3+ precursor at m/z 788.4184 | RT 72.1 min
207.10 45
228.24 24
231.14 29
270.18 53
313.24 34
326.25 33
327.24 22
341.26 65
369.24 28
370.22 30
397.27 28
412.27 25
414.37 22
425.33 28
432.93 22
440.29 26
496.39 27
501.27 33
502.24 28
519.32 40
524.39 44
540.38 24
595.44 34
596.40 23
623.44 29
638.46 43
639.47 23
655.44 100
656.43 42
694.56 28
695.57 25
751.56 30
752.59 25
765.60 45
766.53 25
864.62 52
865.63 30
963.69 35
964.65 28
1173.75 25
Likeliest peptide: VGLVAPIDVVVQPGNTGLDPSQTS [90%]
Modified residues: none
Molecular formula: C103H171N27O36
Calculated mass: 2362.2380 Da
Mass error: -2.0 ppm
Matched intensity: 31%
Bond coverage: 9 of 23
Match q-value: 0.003
Precursor neutral mass: 2362.233 Da
Stretches of unproven order: V1-L3, P6-D8, V11-Q12, P13-D19, P20-Q22, T23-S24
Peak annotations: 207.10: y2, 270.18: b3, 369.24: b4, 412.27: a5, 432.93: b9^2, 440.29: b5, 519.32: y5, 765.60: b8, 766.53: b8 isotope, 864.62: b9, 963.69: b10, 1173.75: y12

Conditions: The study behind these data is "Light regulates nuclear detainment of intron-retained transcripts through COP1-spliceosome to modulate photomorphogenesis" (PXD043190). The sample comes from Arabidopsis thaliana. Recorded for this sample: genotype: DCS4 overexpression (Flag tag); treatment: immunoprecipitation bait DCS4 (Flag tag). The proteins had been digested by trypsin. MS2 spectra: HCD, acquired on Orbitrap Fusion. Fragment masses are of low resolution, good to about 0.5 m/z.